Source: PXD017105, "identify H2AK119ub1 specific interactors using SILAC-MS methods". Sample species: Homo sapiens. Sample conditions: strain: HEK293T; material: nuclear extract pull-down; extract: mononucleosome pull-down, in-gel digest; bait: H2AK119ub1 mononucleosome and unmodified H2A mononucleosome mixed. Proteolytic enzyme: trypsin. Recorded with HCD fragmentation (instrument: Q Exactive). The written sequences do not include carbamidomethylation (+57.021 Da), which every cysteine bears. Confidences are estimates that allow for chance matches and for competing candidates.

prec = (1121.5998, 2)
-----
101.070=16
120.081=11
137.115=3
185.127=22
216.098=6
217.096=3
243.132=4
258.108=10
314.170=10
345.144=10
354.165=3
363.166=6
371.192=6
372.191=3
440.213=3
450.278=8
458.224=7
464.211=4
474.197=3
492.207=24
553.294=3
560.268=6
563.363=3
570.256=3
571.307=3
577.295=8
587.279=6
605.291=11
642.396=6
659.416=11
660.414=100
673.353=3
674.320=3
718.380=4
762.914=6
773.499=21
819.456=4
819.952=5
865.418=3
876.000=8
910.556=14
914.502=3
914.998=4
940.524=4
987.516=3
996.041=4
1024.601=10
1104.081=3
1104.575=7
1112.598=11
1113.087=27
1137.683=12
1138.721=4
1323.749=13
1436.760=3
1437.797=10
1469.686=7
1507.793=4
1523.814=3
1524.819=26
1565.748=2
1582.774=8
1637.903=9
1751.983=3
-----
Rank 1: FSQELLSNGELNHLPLK(+8.01)ER(+10.01) (confident)
Calculated monoisotopic mass: 2241.1872 Da
Intensity explained: 83%
Backbone bonds with an ion: 15 of 18
Source protein: Nucleolar transcription factor 1 (UBTF, P17480)
Protein positions: 578-596
Precursor neutral mass: 2241.185 Da
Residues whose order the peaks leave open: F1-Q3, G9-E10
Explained peaks: immonium Q (101.070), immonium F (120.081), y1 (185.127), internal SQ (216.098), b2-H2O (217.096), internal EL (243.132), internal QE (258.108), y2 (314.170), b3 (363.166), internal QEL (371.192), y3 (450.278), internal SQEL (458.224), a4 (464.211), b4-H2O (474.197), b4 (492.207), y4 (563.363), a5 (577.295), b5-H2O (587.279), b5 (605.291), y5 (660.414), b6 (718.380), y13(2+) (762.914), y6 (773.499), y14(2+) (819.456), y14(2+) 13C (819.952), y15(2+) (876.000), y7 (910.556), y16(2+) (940.524), y17-NH3(2+) (996.041), y8 (1024.601), parent-H2O(2+) (1112.598), parent-NH3(2+) (1113.087), y9 (1137.683), y11 (1323.749), y12 (1437.797), b13 (1469.686), y13-NH3 (1507.793), y13 (1524.819), b14-NH3 (1565.748), b14 (1582.774), y14 (1637.903)